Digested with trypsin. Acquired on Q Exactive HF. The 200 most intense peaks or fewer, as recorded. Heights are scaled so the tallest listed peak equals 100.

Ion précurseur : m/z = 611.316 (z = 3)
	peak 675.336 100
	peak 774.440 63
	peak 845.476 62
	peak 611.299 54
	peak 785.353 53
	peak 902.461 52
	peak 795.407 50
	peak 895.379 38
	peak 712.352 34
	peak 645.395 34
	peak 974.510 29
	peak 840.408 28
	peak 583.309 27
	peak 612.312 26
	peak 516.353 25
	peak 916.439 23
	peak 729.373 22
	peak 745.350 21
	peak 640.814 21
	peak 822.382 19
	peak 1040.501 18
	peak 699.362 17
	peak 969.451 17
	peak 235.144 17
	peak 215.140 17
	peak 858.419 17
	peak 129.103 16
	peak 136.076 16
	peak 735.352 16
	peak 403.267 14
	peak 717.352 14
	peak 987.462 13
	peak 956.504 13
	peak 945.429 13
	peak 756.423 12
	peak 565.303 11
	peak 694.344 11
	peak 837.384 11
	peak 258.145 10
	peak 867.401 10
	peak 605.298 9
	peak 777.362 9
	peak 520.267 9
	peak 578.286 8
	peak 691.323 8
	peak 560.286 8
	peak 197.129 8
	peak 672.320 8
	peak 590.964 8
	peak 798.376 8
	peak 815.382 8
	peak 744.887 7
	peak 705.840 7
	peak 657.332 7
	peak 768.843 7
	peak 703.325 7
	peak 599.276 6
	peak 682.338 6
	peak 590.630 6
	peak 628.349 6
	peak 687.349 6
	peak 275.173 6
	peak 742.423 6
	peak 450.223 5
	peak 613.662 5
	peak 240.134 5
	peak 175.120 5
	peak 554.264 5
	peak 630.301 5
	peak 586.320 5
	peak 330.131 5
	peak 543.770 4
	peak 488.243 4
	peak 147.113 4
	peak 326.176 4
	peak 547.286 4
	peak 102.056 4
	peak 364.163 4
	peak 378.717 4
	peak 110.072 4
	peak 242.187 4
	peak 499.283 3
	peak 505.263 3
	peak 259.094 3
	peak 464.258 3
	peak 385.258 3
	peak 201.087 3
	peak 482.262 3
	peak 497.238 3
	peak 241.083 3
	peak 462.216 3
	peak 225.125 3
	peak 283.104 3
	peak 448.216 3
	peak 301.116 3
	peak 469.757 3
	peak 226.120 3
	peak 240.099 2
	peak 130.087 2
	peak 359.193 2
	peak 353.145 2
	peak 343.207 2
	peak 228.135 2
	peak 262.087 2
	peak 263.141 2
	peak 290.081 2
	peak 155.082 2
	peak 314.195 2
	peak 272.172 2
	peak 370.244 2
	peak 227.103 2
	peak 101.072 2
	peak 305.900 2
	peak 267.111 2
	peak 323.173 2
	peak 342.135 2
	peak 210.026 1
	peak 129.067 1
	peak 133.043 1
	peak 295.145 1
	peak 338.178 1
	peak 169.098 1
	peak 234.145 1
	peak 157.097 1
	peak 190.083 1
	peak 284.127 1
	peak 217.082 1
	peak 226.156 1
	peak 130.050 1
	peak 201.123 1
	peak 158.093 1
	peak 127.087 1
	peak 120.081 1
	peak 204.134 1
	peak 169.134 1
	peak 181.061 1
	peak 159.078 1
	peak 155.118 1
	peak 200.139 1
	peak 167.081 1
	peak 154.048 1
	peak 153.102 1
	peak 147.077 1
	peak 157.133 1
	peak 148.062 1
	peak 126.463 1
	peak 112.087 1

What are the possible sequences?
1. ELTKEEQEAEELKQK, 99%

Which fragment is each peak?
imm. Q at 101.072; a1 at 102.056; y1-18 at 129.103; y1-17 at 130.087; y1 at 147.113; int. EA at 201.087; a2 at 215.140; b2-18 at 225.125; int. EE-18 at 241.083; int. LK at 242.187; y2-17 at 258.145; int. EE at 259.094; y2 at 275.173; y5-18^2 at 314.195; b3-18 at 326.176; int. EAE at 330.131; int. TKE at 359.193; int. LKQ at 370.244; y6-18^2 at 378.717; y3-18 at 385.258; y3 at 403.267; y4 at 516.353; b5-18 at 583.309; y5 at 645.395; y11-17^2 at 672.320; b6-18 at 712.352; y12^2 at 744.887; y6-18 at 756.423; y6 at 774.440; y13^2 at 795.407; b7-18 at 840.408; y7 at 845.476; b7 at 858.419; y8-18 at 956.504; b8-18 at 969.451; y8 at 974.510; b8 at 987.462; b9-18 at 1040.501

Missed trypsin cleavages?
Count: 2. Location: after K4 and K13.

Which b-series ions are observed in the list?
b7 and b8.